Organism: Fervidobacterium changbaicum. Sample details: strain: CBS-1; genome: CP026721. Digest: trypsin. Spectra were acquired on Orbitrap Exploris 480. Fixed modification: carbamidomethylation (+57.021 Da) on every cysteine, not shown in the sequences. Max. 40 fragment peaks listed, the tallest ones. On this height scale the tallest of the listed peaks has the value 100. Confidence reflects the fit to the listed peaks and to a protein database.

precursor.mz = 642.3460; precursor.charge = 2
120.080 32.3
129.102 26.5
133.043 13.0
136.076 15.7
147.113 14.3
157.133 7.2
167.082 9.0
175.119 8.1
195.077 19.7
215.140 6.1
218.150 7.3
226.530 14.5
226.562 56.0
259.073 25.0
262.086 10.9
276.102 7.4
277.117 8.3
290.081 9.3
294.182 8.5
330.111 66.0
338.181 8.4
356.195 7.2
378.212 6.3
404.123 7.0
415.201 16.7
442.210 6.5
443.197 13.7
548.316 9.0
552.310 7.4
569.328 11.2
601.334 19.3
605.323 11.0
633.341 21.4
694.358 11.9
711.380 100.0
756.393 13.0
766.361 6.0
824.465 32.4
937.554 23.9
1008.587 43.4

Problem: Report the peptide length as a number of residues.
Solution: Number of residues: 10.

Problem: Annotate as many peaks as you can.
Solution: {"338.181": "y2 +RY", "711.380": "y5 +PYL", "356.195": "y5++", "824.465": "y6 +L", "937.554": "y7 +L", "1008.587": "y8 +A", "276.102": "b2 +QM[Oxidation]", "694.358": "y5-NH3", "259.073": "b2-NH3", "330.111": "b3-NH3", "442.210": "b4-H2O", "443.197": "b4-NH3", "633.341": "parent-H2O++", "136.076": "imm(Y)"}

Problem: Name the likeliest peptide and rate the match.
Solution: QM[Oxidation]ALLPYLRY (confidence 0.99)

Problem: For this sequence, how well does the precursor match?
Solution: The computed m/z is 642.3445; the error is therefore +2.4 ppm.

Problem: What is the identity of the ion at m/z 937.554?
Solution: Assignment for m/z 937.554: y7, i.e. the last 7 residues (LLPYLRY), charge 1+.